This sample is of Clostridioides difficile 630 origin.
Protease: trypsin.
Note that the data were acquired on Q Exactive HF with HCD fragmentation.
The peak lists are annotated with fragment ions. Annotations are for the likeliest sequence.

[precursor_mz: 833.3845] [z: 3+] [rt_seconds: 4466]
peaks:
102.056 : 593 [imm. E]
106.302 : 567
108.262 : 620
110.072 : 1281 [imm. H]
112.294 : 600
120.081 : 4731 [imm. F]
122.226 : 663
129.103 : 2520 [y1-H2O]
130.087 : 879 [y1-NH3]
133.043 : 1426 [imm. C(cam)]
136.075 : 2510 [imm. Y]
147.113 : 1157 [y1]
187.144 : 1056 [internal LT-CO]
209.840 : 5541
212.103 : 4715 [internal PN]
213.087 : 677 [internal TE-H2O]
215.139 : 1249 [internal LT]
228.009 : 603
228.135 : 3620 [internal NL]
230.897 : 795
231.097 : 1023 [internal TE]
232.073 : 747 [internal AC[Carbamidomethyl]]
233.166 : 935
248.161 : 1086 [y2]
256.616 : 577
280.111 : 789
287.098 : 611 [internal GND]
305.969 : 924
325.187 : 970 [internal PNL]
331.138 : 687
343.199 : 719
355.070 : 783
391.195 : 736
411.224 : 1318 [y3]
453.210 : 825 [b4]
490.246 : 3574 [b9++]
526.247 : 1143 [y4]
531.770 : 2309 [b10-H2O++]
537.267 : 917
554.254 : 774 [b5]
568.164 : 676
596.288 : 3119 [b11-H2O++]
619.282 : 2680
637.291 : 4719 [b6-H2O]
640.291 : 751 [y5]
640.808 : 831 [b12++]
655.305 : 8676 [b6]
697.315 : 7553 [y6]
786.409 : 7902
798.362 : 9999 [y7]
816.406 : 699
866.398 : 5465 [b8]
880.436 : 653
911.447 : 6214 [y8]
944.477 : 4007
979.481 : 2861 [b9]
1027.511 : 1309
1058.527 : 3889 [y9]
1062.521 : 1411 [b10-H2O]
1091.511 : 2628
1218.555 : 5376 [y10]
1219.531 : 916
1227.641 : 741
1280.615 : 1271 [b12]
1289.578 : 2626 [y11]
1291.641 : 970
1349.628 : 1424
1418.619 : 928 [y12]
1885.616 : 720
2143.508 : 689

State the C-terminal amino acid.
K = lysine.

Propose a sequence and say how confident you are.
HSDLTTPNLTEAC[Carbamidomethyl]FLTGNDYTK
Confidence in the match: 99%

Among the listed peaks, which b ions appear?
b4, b5, b6, b8, b9 and b12.

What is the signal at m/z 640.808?
That peak, m/z 640.808, is b12++: the first 12 residues (HSDLTTPNLTEA), charge 2+.

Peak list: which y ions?
y1, y2, y3, y4, y5, y6, y7, y8, y9, y10, y11 and y12.